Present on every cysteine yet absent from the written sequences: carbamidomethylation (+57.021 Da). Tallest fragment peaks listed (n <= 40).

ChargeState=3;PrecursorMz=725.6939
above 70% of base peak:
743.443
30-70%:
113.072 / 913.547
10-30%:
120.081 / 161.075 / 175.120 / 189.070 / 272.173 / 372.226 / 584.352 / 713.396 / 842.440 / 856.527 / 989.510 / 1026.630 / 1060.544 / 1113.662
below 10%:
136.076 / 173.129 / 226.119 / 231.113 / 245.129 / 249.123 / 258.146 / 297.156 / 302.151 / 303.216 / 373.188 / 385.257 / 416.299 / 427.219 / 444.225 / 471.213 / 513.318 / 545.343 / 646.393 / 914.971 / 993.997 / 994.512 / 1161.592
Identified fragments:
743.443,y6
913.547,y8
175.120,y1
161.075,a2
1113.662,y10
1026.630,y9
372.226,y6 2+
189.070,b2
856.527,y7
646.393,y5
914.971,y16 2+
416.299,y3
545.343,y4
303.216,y2
258.146,internal SLG
Best match: GMGTNDEDELSLGLPTELKR
Estimated confidence: 0.99
Elemental formula: C90H151N25O35S
Theoretical neutral mass: 2174.0525 Da
Share of listed intensity explained: 52%
Bond coverage: 12 of 19
Protein match: Reticulophagy regulator 1 (RETREG1, Q9H6L5)
Order taken from the database: G1-M2, G3-T4, N5-L10

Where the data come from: The origin of the sample is Homo sapiens. Fragmented using HCD.